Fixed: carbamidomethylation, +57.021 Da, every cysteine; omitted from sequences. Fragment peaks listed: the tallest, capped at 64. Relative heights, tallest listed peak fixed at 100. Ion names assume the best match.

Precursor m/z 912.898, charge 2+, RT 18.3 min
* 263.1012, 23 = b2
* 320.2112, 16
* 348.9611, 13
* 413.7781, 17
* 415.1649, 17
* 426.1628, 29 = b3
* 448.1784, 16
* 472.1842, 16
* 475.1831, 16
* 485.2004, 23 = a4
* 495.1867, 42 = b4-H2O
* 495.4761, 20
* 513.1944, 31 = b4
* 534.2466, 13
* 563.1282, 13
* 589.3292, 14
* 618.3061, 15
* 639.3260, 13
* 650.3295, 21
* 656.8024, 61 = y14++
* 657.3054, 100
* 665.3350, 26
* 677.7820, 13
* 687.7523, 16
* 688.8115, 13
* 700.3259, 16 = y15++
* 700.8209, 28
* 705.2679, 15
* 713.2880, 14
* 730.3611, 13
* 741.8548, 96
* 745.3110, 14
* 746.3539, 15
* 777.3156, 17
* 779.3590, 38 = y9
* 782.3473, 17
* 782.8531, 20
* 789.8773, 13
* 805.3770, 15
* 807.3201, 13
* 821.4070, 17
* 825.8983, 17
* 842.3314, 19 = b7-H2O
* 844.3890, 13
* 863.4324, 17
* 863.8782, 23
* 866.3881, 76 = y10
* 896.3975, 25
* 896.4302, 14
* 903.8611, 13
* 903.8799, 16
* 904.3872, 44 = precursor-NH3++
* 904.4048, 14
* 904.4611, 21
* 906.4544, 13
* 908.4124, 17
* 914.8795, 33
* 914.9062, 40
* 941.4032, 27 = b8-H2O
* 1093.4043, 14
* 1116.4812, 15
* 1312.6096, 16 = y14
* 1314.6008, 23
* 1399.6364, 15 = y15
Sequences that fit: {"(+42.01)-GYYSPYSVSGSGSTAGSR": 0.40}
Observed mass: 1823.781 Da

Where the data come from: The material is from Homo sapiens. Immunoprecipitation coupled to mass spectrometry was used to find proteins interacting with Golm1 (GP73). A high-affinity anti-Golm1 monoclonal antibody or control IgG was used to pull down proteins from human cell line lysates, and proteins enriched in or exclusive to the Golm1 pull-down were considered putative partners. Conditions of this sample: strain: HIEC-6; treatment: control IgG pull-down; extract: immunoprecipitation. Proteins were proteolysed with trypsin. Mass spectrometer: Bruker Daltonics timsTOF series.